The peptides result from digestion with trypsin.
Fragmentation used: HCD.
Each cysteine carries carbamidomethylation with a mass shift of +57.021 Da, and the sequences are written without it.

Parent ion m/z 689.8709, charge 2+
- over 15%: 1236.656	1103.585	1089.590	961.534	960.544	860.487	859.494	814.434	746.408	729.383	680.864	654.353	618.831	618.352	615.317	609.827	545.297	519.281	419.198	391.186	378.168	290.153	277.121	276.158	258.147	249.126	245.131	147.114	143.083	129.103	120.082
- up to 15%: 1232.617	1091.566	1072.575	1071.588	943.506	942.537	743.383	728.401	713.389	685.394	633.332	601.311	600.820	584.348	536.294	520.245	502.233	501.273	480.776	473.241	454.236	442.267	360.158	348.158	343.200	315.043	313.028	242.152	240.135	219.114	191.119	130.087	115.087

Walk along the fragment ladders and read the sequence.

The precursor at m/z 689.8709, charge 2+, has a neutral mass of 1377.727 Da.

y series read C-terminus first; origin at water plus a proton (19.018):
y1 147.114: +128.096 = K
y2 276.158: +129.044 = E
y3 391.186: +115.028 = D
y4 519.281: +128.095 = K
y5 618.352: +99.071 = V
y6 746.408: +128.056 = Q
y7 859.494: +113.086 = L/I
y8 960.544: +101.050 = T
y9 1089.590: +129.046 = E
y10 1236.656: +147.066 = F
What is left from the last y ion to MH+: 142.08 = maybe A + A

b series, N-terminal end first, starting from the mass of a proton (1.007):
b2 143.083: +142.076 = maybe A + A
b3 290.153: +147.070 = F
b4 419.198: +129.045 = E
b5 520.245: +101.047 = T
b6 633.332: +113.087 = L/I
b ion 1103.585: +470.253 = a gap that this step does not resolve
b ion 1232.617: +129.032 = E
The last b ion falls 128.11 short of MH+ minus water, which corresponds to K

Partial sequence: <142.076>FETLQVKDEK. I and L are not distinguished.

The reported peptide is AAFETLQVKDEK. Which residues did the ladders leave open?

142.076: AA, 142.074 by calculation
Its calculated mass is 1377.714 Da, and the precursor gives 1377.727.

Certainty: 0.99
What each peak is: 115.087 -> a(2) | 120.082 -> immonium F | 129.103 -> y(1)-H2O | 130.087 -> y(1)-NH3 | 143.083 -> b(2) | 147.114 -> y(1) | 191.119 -> AF-CO internal | 219.114 -> AF internal | 242.152 -> LQ internal | 249.126 -> FE-CO internal | 258.147 -> y(2)-H2O | 276.158 -> y(2) | 277.121 -> FE internal | 290.153 -> b(3) | 343.200 -> TLQ internal | 348.158 -> AFE internal | 360.158 -> FET-H2O internal | 378.168 -> FET internal | 391.186 -> y(3) | 419.198 -> b(4) | 442.267 -> TLQV internal | 480.776 -> y(8)^2 | 501.273 -> y(4)-H2O | 502.233 -> b(5)-H2O | 519.281 -> y(4) | 520.245 -> b(5) | 536.294 -> y(9)-H2O^2 | 545.297 -> y(9)^2 | 609.827 -> y(10)-H2O^2 | 615.317 -> b(6)-H2O | 618.352 -> y(5) | 618.831 -> y(10)^2 | 633.332 -> b(6) | 654.353 -> y(11)^2 | 680.864 -> precursor-H2O^2 | 728.401 -> y(6)-H2O | 729.383 -> y(6)-NH3 | 743.383 -> b(7)-H2O | 746.408 -> y(6) | 859.494 -> y(7) | 942.537 -> y(8)-H2O | 960.544 -> y(8) | 1089.590 -> y(9) | 1103.585 -> b(10) | 1232.617 -> b(11) | 1236.656 -> y(10)